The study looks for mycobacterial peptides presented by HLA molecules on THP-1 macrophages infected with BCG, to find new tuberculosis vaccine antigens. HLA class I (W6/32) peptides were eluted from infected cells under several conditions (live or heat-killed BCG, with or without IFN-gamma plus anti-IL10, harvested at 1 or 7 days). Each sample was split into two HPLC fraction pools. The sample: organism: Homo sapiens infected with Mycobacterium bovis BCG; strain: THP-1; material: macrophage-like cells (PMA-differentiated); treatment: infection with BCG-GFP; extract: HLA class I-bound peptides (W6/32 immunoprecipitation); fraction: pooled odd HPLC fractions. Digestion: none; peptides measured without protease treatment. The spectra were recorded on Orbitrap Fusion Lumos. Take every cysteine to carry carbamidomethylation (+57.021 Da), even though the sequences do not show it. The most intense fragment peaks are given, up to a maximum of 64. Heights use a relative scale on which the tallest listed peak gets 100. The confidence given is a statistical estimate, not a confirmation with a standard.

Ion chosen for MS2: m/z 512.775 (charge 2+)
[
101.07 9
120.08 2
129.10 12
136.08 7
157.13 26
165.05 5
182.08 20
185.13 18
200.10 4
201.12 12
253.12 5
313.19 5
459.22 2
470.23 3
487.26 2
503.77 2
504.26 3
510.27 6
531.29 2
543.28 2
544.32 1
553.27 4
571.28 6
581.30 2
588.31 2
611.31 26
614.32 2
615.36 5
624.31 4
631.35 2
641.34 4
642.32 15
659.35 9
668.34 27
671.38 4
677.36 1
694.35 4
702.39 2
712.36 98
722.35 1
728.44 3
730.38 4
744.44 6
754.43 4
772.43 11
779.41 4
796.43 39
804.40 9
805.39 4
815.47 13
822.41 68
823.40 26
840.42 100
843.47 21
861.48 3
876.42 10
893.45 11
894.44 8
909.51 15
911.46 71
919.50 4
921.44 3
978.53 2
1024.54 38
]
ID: LAQTTRTAY
How sure: 99%
Also possible: nothing close
Modifications: none; Calculated mass: 1023.5349 Da; Intensity explained: 73%; Protein: T-complex protein 1 subunit theta (CCT8, P50990); Residues: 39-47; Precursor neutral mass: 1023.535 Da
Peak labels:
- 101.07: imm Q
- 136.08: imm Y
- 157.13: a2
- 182.08: y1
- 185.13: b2
- 200.10: int AQ
- 253.12: y2
- 313.19: b3
- 487.26: int QTTR
- 503.77: precursor-H2O²⁺
- 504.26: precursor-NH3²⁺
- 510.27: y4
- 611.31: y5
- 671.38: b6
- 694.35: y6-H2O
- 712.36: y6
- 744.44: a7
- 772.43: b7
- 815.47: a8
- 822.41: y7-H2O
- 823.40: y7-NH3
- 840.42: y7
- 843.47: b8
- 893.45: y8-H2O
- 894.44: y8-NH3
- 911.46: y8
- 1024.54: precursor